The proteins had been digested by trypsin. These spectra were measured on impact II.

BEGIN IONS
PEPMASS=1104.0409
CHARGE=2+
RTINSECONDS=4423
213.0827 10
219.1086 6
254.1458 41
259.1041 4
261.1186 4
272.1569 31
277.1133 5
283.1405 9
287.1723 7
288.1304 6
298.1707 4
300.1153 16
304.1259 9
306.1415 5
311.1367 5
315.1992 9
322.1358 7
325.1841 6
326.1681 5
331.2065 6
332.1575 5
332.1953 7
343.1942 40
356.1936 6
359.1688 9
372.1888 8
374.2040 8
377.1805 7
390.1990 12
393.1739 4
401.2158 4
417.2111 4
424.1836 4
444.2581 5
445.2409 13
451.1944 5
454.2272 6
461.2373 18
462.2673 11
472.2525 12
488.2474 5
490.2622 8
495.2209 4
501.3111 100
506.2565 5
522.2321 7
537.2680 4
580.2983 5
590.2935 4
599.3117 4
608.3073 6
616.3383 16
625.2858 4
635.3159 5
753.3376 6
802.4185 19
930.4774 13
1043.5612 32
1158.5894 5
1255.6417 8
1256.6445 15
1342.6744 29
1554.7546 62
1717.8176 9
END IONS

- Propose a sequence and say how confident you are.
  1. GTLAFYPDSPDLQWDGLGVR (99%)

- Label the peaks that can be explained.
  254.1458 b3-H2O, 272.1569 b3, 311.1367 int FY, 315.1992 a4, 325.1841 b4-H2O, 326.1681 int PDL, 331.2065 y3, 332.1953 int LAF, 343.1942 b4, 454.2272 int PDLQ, 462.2673 a5, 472.2525 b5-H2O, 490.2622 b5, 501.3111 y5, 599.3117 y6-NH3, 616.3383 y6, 625.2858 int PDSPDL, 635.3159 b6-H2O, 802.4185 y7, 930.4774 y8, 1043.5612 y9, 1158.5894 y10, 1255.6417 y11, 1342.6744 y12, 1554.7546 y14, 1717.8176 y15

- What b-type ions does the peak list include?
  b3, b4 and b5.

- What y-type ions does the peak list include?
  y3, y5, y6, y7, y8, y9, y10, y11, y12, y14 and y15.